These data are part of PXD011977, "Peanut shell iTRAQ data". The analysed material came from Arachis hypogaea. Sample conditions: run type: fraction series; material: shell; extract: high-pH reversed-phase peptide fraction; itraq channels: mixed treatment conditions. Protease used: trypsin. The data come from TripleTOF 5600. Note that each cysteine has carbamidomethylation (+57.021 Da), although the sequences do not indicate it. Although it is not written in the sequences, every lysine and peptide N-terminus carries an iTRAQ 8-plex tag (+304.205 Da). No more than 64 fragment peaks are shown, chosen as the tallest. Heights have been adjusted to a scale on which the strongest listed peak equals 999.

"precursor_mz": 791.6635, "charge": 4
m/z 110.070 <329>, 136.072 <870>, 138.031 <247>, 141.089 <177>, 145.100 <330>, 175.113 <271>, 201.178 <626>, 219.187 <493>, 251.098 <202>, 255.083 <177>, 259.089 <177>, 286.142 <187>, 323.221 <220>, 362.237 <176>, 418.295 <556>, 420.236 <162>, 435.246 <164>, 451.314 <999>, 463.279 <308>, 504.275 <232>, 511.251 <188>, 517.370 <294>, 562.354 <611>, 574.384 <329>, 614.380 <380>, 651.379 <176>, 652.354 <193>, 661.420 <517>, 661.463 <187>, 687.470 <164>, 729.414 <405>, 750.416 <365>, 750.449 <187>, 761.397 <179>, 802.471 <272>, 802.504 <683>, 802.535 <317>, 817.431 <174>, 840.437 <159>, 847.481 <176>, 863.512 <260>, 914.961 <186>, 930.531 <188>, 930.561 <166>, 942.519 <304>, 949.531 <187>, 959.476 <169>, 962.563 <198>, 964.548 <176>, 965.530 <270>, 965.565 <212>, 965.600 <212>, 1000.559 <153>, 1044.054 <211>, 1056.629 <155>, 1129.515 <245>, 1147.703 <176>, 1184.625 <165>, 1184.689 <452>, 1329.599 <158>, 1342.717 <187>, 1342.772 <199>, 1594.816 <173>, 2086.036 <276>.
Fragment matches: 504.275 y4, 750.416 y6 +VF, 863.512 y7 +L, 1000.559 y8 +H, 1184.625 y10 +PS, 1342.717 y12 +SA, 1594.816 y14 +DH, 914.961 y16²⁺ +AY, 2086.036 y19 +SVA, 418.295 b1 +L, 517.370 b2 +V, 574.384 b3 +G, 687.470 b4 +I, 802.504 b5 +D, 965.565 b6 +Y, 286.142 internal-GID, 110.070 imm H
Top hit: LVGIDYLSVAAYDHSAPSHLVFLESR, very high
Modifications: only the fixed ones
Formula: C138[13C]7H223N36[15N]O42
Share of listed intensity explained: 26%
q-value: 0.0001
Neutral mass: 3162.625 Da
Residues whose order the peaks leave open: S8-A10, A11-Y12, D13-H14, S15-A16, P17-S18, V21-F22, L23-R26